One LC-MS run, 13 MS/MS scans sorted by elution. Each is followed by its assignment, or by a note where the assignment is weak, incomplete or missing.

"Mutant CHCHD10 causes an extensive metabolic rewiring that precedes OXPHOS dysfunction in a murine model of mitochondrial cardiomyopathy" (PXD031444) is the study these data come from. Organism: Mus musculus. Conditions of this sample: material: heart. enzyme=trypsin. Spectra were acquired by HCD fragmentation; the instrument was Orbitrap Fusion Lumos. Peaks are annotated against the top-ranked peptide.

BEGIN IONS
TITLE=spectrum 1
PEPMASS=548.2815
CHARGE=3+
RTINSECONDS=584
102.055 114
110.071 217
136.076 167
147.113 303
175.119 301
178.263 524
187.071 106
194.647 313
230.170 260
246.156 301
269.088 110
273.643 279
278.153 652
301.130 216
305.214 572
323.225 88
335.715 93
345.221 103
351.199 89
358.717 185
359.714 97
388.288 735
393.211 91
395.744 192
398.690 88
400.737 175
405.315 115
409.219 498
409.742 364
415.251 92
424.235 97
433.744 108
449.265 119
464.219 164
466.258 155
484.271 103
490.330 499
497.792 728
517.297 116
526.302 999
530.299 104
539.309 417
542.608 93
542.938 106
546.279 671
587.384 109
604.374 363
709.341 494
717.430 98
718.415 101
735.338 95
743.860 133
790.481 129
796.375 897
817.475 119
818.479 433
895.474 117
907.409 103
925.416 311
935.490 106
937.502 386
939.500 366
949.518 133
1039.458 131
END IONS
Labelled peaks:
* 175.119 = y1 +R
* 246.156 = y2 +A
* 409.219 = y3 +Y
* 546.279 = y4 +H
* 273.643 = y4^2
* 709.341 = y5 +Y
* 796.375 = y6 +S
* 398.690 = y6^2
* 925.416 = y7 +E
* 1039.458 = y8 +N
* 490.330 = b2 +K[TMTpro]G
* 604.374 = b3 +N
* 718.415 = b4 +N
* 359.714 = b4^2
* 424.235 = b5^2 +E
* 907.409 = y7-18
* 351.199 = b4-17^2
* 405.315 = a1
* 542.608 = parent-17^3
* 102.055 = imm. E
* 110.071 = imm. H
* 136.076 = imm. Y
* 305.214 = whole tag
* 542.938 = parent-17^3 isotope
Call: K[TMTpro]GNNESYHYAR
Chance of being right: 99%
PTMs: a TMTpro tag on K1
Order taken from the database: K1-G2

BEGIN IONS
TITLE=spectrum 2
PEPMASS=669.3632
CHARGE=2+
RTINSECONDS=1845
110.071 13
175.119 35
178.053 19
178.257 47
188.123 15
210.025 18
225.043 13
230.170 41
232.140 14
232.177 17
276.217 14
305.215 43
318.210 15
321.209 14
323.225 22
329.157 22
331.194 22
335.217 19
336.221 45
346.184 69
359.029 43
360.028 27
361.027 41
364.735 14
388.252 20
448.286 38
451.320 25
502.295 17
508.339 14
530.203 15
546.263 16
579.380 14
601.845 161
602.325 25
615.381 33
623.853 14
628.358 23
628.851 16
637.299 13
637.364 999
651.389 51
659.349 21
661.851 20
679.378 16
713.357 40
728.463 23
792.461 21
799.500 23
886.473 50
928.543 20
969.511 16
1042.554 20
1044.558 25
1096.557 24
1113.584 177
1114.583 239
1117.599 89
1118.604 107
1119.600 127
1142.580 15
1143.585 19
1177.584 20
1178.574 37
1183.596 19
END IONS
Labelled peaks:
* 175.119 = y1 +R
* 232.140 = y2 +G
* 346.184 = y3 +N
* 546.263 = y5 +AE
* 659.349 = y6 +L
* 886.473 = y8 +NL
* 679.378 = b3 +[TMTpro]-M[Oxidation]NL
* 792.461 = b4 +L
* 329.157 = y3-17
* 502.295 = b2-64
* 615.381 = b3-64
* 728.463 = b4-64
* 799.500 = b5-64
* 928.543 = b6-64
* 637.364 = parent-64^2
* 305.215 = whole tag
Call: [TMTpro]-M[Oxidation]NLLAENGR
Chance of being right: 85%
PTMs: a TMTpro tag on the N-terminus and oxidation on M1
Order taken from the database: N2-L3, A5-E6

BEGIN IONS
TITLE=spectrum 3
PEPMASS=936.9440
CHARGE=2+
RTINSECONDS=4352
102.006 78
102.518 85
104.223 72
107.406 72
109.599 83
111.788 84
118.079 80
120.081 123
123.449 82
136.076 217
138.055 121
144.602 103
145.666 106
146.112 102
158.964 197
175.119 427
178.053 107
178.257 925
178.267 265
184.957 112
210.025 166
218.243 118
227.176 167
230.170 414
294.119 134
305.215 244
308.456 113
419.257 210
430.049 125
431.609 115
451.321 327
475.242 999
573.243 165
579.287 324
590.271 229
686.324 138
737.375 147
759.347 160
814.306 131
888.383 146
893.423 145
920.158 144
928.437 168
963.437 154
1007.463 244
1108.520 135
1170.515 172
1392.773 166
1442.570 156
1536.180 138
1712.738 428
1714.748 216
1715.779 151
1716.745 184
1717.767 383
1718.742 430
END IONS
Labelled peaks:
* 175.119 = y1 +R
* 475.242 = y3 +FH[Oxidation]
* 590.271 = y4 +D
* 1108.520 = y8
* 419.257 = b1 +[TMTpro]-N
* 579.287 = b2 +C[Carbamidomethyl]
* 893.423 = b4 +WQ
* 1007.463 = b5 +N
* 1170.515 = b6 +Y
* 573.243 = y4-17
* 686.324 = y5-17
* 963.437 = y7-17
* 737.375 = a3
* 928.437 = parent-17^2
* 120.081 = imm. F
* 136.076 = imm. Y
* 305.215 = whole tag
Call: [TMTpro]-NC[Carbamidomethyl]WQNYLDFH[Oxidation]R
Chance of being right: 75%

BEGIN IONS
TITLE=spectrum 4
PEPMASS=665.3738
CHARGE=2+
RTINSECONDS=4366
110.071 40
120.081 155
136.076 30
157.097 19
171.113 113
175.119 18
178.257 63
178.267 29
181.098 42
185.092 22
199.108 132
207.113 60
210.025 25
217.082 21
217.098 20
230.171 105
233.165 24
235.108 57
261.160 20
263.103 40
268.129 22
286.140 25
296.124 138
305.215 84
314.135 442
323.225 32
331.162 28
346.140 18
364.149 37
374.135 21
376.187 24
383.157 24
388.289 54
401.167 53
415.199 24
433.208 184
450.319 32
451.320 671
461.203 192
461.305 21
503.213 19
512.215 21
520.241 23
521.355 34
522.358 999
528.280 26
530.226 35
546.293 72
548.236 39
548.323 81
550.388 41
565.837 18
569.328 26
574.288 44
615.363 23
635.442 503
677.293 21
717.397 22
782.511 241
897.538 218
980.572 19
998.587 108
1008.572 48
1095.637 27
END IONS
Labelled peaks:
* 451.320 = y1 +K[TMTpro]
* 522.358 = y2 +A
* 635.442 = y3 +L
* 782.511 = y4 +F
* 897.538 = y5 +D
* 998.587 = y6 +T
* 1095.637 = y7 +P
* 548.323 = y7^2
* 235.108 = b2 +FS
* 433.208 = b4 +PT
* 548.236 = b5 +D
* 980.572 = y6-18
* 217.098 = b2-18
* 415.199 = b4-18
* 530.226 = b5-18
* 677.293 = b6-18
* 207.113 = a2
* 520.241 = a5
* 157.097 = internal SP-28
* 171.113 = internal PT-28
* 181.098 = internal PT-18
* 185.092 = internal SP
* 199.108 = internal PT
* 217.082 = internal TD
* 233.165 = internal FL-28
* 261.160 = internal FL
* 263.103 = internal DF
* 268.129 = internal SPT-18
* 286.140 = internal SPT
* 296.124 = internal PTD-18
* 314.135 = internal PTD
* 346.140 = internal TDF-18
* 364.149 = internal TDF
* 376.187 = internal DFL
* 401.167 = internal SPTD
* 461.203 = internal PTDF
* 574.288 = internal PTDFL
* 120.081 = imm. F
* 305.215 = whole tag
Call: FSPTDFLAK[TMTpro]
Chance of being right: 99%
PTMs: a TMTpro tag on K9
Order taken from the database: F1-S2

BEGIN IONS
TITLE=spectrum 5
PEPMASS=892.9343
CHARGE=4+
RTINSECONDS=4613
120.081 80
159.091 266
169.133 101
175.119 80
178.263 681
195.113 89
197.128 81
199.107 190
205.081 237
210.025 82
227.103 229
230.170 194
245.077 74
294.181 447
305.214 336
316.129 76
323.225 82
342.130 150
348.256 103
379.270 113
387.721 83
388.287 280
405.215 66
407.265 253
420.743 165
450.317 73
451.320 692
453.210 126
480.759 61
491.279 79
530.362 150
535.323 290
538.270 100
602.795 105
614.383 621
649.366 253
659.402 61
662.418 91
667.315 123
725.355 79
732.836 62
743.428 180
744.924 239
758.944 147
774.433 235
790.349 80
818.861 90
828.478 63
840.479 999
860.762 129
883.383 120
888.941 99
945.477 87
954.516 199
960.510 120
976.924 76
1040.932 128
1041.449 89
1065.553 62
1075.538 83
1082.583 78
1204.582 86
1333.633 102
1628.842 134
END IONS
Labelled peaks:
* 451.320 = y1 +K[TMTpro]
* 614.383 = y2 +Y
* 743.428 = y3 +E
* 840.479 = y4 +P
* 420.743 = y4^2
* 954.516 = y5 +N
* 1082.583 = y6 +Q
* 744.924 = y10^2
* 530.362 = b2 +K[TMTpro]P
* 659.402 = b3 +E
* 774.433 = b4 +D
* 387.721 = b4^2
* 960.510 = b5 +W
* 480.759 = b5^2
* 1075.538 = b6 +D
* 538.270 = b6^2
* 1204.582 = b7 +E
* 602.795 = b7^2
* 1333.633 = b8 +E
* 667.315 = b8^2
* 732.836 = b9^2 +M
* 790.349 = b10^2 +D
* 818.861 = b11^2 +G
* 883.383 = b12^2 +E
* 1065.553 = y6-17
* 169.133 = internal PV-28
* 195.113 = internal PP
* 197.128 = internal PV
* 199.107 = internal PE-28
* 227.103 = internal PE
* 245.077 = internal ED
* 294.181 = internal PPV
* 316.129 = internal EW
* 342.130 = internal PED
* 407.265 = internal PPVI
* 535.323 = internal PPVIQ
* 649.366 = internal PPVIQN
* 159.091 = imm. W
* 305.214 = whole tag
Call: K[TMTpro]PEDWDEEMDGEWEPPVIQNPEYK[TMTpro]
Chance of being right: 85%
Close rivals: [TMTpro]-KPEDWDEEMDGEWEPPVIQNPEYK[TMTpro] (prob. 10%)
Positional isomers that this scan does not fully resolve.
PTMs: a TMTpro tag on K1 and a TMTpro tag on K24
Order taken from the database: K1-P2, W13-E14, P15-I18

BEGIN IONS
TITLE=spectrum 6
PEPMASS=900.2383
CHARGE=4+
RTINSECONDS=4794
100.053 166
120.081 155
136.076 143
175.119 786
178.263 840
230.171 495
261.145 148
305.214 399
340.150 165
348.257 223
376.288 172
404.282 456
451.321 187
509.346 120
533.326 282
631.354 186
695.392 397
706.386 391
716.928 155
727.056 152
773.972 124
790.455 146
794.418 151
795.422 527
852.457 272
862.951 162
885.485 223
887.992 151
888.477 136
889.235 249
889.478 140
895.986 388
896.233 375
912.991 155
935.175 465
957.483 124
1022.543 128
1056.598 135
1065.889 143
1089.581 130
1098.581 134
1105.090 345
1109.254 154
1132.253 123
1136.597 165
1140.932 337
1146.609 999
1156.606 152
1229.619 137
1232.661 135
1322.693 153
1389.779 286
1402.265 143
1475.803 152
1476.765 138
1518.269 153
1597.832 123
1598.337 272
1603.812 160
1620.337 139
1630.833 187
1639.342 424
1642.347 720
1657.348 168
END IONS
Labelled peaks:
* 175.119 = y1 +R
* 631.354 = y6
* 794.418 = y7 +Y
* 957.483 = y8 +Y
* 1389.779 = y9 +K[TMTpro]
* 695.392 = y9^2
* 862.951 = y12^2 +PTD[Cation:Na]
* 790.455 = y15^3 +LK[TMTpro]V
* 1402.265 = y19^2
* 935.175 = y19^3
* 1022.543 = y21^3 +FD
* 1597.832 = y22^2 +E
* 404.282 = b1 +[TMTpro]-V
* 533.326 = b2 +E
* 795.422 = b4 +FD
* 1229.619 = b8
* 887.992 = b10^2 +LK[TMTpro]
* 1105.090 = b14^2
* 1475.803 = b17-17^2
* 376.288 = a1
* 895.986 = parent-17^4
* 120.081 = imm. F
* 136.076 = imm. Y
* 305.214 = whole tag
* 896.233 = parent-17^4 isotope
* 1598.337 = y22^2 isotope
Call: [TMTpro]-VEFDTFGELK[TMTpro]VPTDK[TMTpro]YYGAQTVR + a sodium ion in place of a proton (+21.982 Da) (site open)
Chance of being right: 90%

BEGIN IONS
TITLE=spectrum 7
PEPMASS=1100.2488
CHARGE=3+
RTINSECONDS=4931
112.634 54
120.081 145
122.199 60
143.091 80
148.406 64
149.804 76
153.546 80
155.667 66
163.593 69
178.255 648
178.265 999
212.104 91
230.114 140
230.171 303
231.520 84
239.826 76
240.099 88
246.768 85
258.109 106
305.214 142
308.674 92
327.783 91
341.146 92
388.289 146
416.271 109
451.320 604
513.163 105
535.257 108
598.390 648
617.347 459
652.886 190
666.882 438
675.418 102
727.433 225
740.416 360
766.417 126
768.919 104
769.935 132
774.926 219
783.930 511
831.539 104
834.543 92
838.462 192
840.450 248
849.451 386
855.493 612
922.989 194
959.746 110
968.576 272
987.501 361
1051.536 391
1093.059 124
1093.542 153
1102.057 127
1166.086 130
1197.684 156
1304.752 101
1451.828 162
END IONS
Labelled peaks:
* 451.320 = y1 +K[TMTpro]
* 598.390 = y2 +F
* 727.433 = y3 +E
* 855.493 = y4 +Q
* 968.576 = y5 +I
* 1197.684 = y7 +TQ
* 831.539 = b4
* 416.271 = b4^2
* 617.347 = b9^2
* 666.882 = b10^2 +V
* 740.416 = b11^2 +F
* 783.930 = b12^2 +S
* 849.451 = b13^2 +M
* 922.989 = b14^2 +F
* 987.501 = b15^2 +E
* 1051.536 = b16^2 +Q
* 1102.057 = b17^2 +T
* 1166.086 = b18^2 +Q
* 838.462 = y4-17
* 774.926 = b12-18^2
* 840.450 = b13-18^2
* 1093.059 = b17-18^2
* 1093.542 = b17-17^2
* 212.104 = internal QT-18
* 230.114 = internal QT
* 240.099 = internal EQ-18
* 258.109 = internal EQ
* 120.081 = imm. F
* 305.214 = whole tag
Call: K[TMTpro]RIEGGSSNVFSMFEQTQIQEFK[TMTpro]
Chance of being right: 65%
Close rivals: [TMTpro]-KRIEGGSSNVFSMFEQTQIQEFK[TMTpro] (prob. 30%)
Positional isomers that this scan does not fully resolve.

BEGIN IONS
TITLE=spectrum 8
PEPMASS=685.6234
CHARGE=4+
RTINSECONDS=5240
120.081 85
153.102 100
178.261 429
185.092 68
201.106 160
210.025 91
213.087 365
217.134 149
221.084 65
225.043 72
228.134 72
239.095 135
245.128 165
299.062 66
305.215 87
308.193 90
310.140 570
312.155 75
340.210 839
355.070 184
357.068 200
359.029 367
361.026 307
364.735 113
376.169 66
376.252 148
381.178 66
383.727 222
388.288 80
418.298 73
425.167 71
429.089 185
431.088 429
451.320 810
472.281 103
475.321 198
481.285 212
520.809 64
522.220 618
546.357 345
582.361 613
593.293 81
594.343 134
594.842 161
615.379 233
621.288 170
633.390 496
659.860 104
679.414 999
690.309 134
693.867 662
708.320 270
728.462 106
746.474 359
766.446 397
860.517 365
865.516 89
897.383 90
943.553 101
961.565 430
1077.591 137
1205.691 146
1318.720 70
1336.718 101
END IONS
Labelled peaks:
* 451.320 = y1 +K[TMTpro]
* 582.361 = y2 +M
* 679.414 = y3 +P
* 340.210 = y3^2
* 766.446 = y4 +S
* 383.727 = y4^2
* 865.516 = y5 +V
* 1077.591 = y7 +PD
* 693.867 = y10^2 +PPD
* 376.252 = b1 +[TMTpro]-A
* 475.321 = b2 +V
* 546.357 = b3 +A
* 633.390 = b4 +S
* 746.474 = b5 +L
* 860.517 = b6 +N
* 961.565 = b7 +T
* 1205.691 = b9 +PF
* 615.379 = b4-18
* 728.462 = b5-18
* 943.553 = b7-18
* 185.092 = internal SP
* 213.087 = internal PD
* 217.134 = internal PF-28
* 228.134 = internal LN
* 245.128 = internal PF
* 310.140 = internal PPD
* 312.155 = internal PDV
* 425.167 = internal PDPD
* 522.220 = internal PPDPD
* 621.288 = internal PPDPDV
* 120.081 = imm. F
* 305.215 = whole tag
Call: [TMTpro]-AVASLNTPFM[Oxidation]PPDPDVSPMK[TMTpro] with an M+1 precursor
Chance of being right: 85%
PTMs: a TMTpro tag on the N-terminus, oxidation on M10 and a TMTpro tag on K20
Order taken from the database: P8-F9, P11-D13, P14-D15

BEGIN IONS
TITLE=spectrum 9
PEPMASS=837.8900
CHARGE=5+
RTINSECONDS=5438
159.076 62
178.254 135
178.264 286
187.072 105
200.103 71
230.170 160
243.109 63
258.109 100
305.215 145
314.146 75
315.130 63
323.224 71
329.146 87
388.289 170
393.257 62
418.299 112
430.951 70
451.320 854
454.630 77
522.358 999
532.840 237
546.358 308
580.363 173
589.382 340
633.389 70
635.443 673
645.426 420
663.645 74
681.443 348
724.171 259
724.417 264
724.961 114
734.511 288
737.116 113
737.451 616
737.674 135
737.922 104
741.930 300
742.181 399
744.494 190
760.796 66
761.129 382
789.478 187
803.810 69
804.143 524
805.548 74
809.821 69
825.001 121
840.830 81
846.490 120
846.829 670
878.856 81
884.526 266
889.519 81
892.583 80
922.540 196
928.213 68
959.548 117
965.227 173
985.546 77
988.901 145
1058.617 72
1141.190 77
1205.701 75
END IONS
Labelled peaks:
* 451.320 = y1 +K[TMTpro]
* 522.358 = y2 +A
* 635.443 = y3 +L
* 734.511 = y4 +V
* 805.548 = y5 +A
* 892.583 = y6 +S
* 532.840 = b4^2
* 589.382 = b5^2 +I
* 681.443 = b7^2 +LA
* 724.961 = b8^2 +S
* 789.478 = b9^2 +E
* 825.001 = b10^2 +A
* 889.519 = b11^2 +E
* 737.451 = b12^3 +K[TMTpro]
* 1141.190 = b13^2 +A
* 761.129 = b13^3
* 1205.701 = b14^2 +E
* 804.143 = b14^3
* 846.829 = b15^3 +Q
* 884.526 = b16^3 +I
* 922.540 = b17^3 +N
* 965.227 = b18^3 +Q
* 988.901 = b19^3 +A
* 159.076 = internal AS
* 187.072 = internal GE
* 200.103 = internal QA
* 243.109 = internal NQ
* 258.109 = internal EQ
* 314.146 = internal NQA
* 329.146 = internal AEQ
* 633.389 = internal AEK[TMTpro]
* 305.215 = whole tag
Call: [TMTpro]-K[TMTpro]QAQILASEAEK[TMTpro]AEQINQAAGEASAVLAK[TMTpro] with an M+1 precursor
Chance of being right: 95%
PTMs: a TMTpro tag on the N-terminus, a TMTpro tag on K1, a TMTpro tag on K12 and a TMTpro tag on K29
Order taken from the database: K1-Q4, L6-A7, A20-A23

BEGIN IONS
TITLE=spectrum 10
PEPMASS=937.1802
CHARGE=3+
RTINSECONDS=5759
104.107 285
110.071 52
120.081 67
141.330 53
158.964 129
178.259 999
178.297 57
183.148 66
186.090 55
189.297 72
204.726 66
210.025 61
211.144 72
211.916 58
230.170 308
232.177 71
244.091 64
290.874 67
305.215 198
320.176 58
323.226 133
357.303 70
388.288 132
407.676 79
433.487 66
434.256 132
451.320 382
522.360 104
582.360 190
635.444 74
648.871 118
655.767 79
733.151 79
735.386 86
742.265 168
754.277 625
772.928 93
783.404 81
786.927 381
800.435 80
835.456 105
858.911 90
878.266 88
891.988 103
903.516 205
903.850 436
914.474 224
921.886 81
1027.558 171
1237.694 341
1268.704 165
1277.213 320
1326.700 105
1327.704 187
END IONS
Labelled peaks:
* 451.320 = y1 +K[TMTpro]
* 582.360 = y2 +M
* 800.435 = y3 +W[Dioxidation]
* 914.474 = y4 +N
* 1027.558 = y5 +L
* 1237.694 = y7 +PL
* 434.256 = b1 +[TMTpro]-E
* 735.386 = b4 +ATE
* 648.871 = b6^2 +K[TMTpro]E
* 786.927 = b8^2 +FE
* 835.456 = b9^2 +P
* 891.988 = b10^2 +L
* 783.404 = y3-17
* 120.081 = imm. F
* 305.215 = whole tag
Call: [TMTpro]-EATEK[TMTpro]EFEPLLNW[Dioxidation]MK[TMTpro]
Chance of being right: 90%
PTMs: a TMTpro tag on the N-terminus, a TMTpro tag on K5, dioxidation on W13 and a TMTpro tag on K15
Order taken from the database: A2-E4, K5-E6, F7-E8

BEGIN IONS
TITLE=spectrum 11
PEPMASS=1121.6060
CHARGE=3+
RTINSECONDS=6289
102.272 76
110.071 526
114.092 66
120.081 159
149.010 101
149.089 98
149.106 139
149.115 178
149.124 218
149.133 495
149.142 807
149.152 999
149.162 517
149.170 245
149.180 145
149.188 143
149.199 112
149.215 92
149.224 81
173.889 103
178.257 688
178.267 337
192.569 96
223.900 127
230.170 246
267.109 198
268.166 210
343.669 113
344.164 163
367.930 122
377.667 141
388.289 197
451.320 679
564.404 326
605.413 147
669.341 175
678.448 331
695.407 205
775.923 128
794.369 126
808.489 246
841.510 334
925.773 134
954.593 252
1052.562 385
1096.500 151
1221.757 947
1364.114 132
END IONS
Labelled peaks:
* 451.320 = y1 +K[TMTpro]
* 564.404 = y2 +L
* 678.448 = y3 +N
* 841.510 = y4 +Y
* 954.593 = y5 +L
* 1221.757 = y8 +PAV
* 695.407 = b3 +FDK[TMTpro]
* 808.489 = b4 +I
* 1052.562 = b6 +ED
* 268.166 = internal PAV
* 110.071 = imm. H
* 120.081 = imm. F
Call: FDK[TMTpro]IEDMAM[Oxidation]LTFLHEPAVLYNLK[TMTpro]
Chance of being right: 45%
Close rivals: FDK[TMTpro]IEDM[Oxidation]AMLTFLHEPAVLYNLK[TMTpro] (prob. 35%); FDK[TMTpro]IEDMAMLTFLH[Oxidation]EPAVLYNLK[TMTpro] (prob. 5%)
Positional isomers that this scan does not fully resolve.

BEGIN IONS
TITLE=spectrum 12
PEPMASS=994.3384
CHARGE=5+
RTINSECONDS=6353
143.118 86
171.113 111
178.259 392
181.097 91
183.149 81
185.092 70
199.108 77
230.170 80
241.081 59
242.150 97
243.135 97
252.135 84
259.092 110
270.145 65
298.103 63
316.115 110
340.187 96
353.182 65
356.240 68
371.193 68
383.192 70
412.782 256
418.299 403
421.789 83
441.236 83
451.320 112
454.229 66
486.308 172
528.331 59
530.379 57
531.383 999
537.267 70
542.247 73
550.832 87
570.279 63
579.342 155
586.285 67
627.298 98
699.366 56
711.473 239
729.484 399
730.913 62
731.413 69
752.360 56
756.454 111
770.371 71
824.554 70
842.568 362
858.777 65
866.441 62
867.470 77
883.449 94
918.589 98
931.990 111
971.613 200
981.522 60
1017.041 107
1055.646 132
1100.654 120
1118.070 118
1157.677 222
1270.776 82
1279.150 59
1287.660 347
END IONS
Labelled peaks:
* 451.320 = y1 +K[TMTpro]
* 418.299 = b1 +[TMTpro]-I
* 531.383 = b2 +I
* 729.484 = b4 +PT
* 842.568 = b5 +L
* 971.613 = b6 +E
* 1100.654 = b7 +E
* 1157.677 = b8 +G
* 711.473 = b4-18
* 824.554 = b5-18
* 143.118 = internal GL-28
* 171.113 = internal GL
* 181.097 = internal PT-18
* 185.092 = internal PS
* 199.108 = internal PT
* 241.081 = internal EE-18
* 242.150 = internal LQ
* 243.135 = internal LE
* 252.135 = internal PTA-18
* 259.092 = internal EE
* 270.145 = internal PTA
* 298.103 = internal EEG-18
* 316.115 = internal EEG
* 371.193 = internal PTAT
* 383.192 = internal PSPT
* 441.236 = internal PTLE
* 454.229 = internal PSPTA
* 570.279 = internal PTLEE
* 586.285 = internal PTATSQ
* 627.298 = internal PTLEEG
Call: [TMTpro]-IIPTLEEGLQLPSPTATSQLPLK[TMTpro]SDAVEC[Carbamidomethyl]LN[Deamidated]YQHYK[TMTpro]
Chance of being right: 30%
Close rivals: [TMTpro]-IIPTLEEGLQLPSPTATSQLPLK[TMTpro]SDAVEC[Carbamidomethyl]LNYQ[Deamidated]HYK[TMTpro] (prob. 25%); [TMTpro]-IIPTLEEGLQLPSPTATSQLPLK[TMTpro]SDAVEC[Carbamidomethyl]LNYQHYK[TMTpro] with an M+1 precursor (prob. 10%); [TMTpro]-IIPTLEEGLQLPSPTATSQ[Deamidated]LPLK[TMTpro]SDAVEC[Carbamidomethyl]LNYQHYK[TMTpro] (prob. 5%)

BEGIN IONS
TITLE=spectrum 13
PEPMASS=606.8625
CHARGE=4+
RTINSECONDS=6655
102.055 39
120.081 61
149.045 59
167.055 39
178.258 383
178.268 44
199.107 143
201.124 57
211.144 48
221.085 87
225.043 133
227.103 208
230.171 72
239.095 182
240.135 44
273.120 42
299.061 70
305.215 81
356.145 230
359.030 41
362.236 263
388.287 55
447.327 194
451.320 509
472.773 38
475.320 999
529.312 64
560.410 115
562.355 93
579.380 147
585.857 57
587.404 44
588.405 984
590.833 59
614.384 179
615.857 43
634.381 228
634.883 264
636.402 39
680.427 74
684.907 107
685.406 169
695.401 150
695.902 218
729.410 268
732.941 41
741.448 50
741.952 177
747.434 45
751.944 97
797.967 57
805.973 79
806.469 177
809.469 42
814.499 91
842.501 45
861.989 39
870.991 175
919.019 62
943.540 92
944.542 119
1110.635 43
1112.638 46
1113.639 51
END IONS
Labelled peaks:
* 451.320 = y1 +K[TMTpro]
* 579.380 = y2 +Q
* 680.427 = y3 +T
* 944.542 = y5 +LE[Cation:Na]
* 472.773 = y5^2
* 529.312 = y6^2 +I
* 585.857 = y7^2 +L
* 634.381 = y8^2 +P
* 684.907 = y9^2 +T
* 741.448 = y10^2 +L
* 805.973 = y11^2 +E
* 919.019 = y13^2 +PE
* 362.236 = b1 +[TMTpro]-G
* 475.320 = b2 +L
* 588.405 = b3 +L
* 814.499 = b5 +PE
* 943.540 = b6 +E
* 562.355 = y2-17
* 732.941 = y10-17^2
* 447.327 = a2
* 560.410 = a3
* 199.107 = internal TP
* 211.144 = internal LP
* 227.103 = internal PE
* 356.145 = internal PEE
* 102.055 = imm. E
* 305.215 = whole tag
* 634.883 = y8^2 isotope
* 685.406 = y9^2 isotope
Call: [TMTpro]-GLLPEELTPLILETQK[TMTpro] with a sodium ion in place of a proton (+21.982 Da) (unlocalised)
Chance of being right: 90%